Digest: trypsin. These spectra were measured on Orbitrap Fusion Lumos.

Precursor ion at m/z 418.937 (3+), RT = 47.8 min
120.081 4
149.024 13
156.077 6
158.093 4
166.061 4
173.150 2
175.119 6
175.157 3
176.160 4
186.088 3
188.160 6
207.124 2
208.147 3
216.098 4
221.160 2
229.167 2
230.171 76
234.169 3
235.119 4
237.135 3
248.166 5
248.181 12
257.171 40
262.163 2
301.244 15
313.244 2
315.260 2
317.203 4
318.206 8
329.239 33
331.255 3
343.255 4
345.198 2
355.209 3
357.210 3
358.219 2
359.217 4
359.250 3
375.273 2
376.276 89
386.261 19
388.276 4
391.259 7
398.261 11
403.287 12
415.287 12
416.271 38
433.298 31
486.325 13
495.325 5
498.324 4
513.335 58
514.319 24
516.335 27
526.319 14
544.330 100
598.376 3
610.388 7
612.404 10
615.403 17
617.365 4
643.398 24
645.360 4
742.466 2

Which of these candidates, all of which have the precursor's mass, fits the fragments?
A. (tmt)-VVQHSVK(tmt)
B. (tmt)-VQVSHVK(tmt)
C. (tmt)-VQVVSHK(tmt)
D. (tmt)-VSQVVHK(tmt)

D
b and y ions with a match: 2 for A, 4 for B, 5 for C and 9 for D.

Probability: 0.99
Matched peaks: {"int SQ": 216.10, "tag ion": 230.17, "int VH": 237.14, "y2++": 257.17, "a1": 301.24, "b1": 329.24, "y1-NH3": 359.25, "y1": 376.28, "a2": 388.28, "b2-H2O": 398.26, "b2": 416.27, "y2-H2O": 495.33, "y2": 513.34, "a3": 516.34, "b3-H2O": 526.32, "b3": 544.33, "y3": 612.40, "a4": 615.40, "b4": 643.40, "b5": 742.47}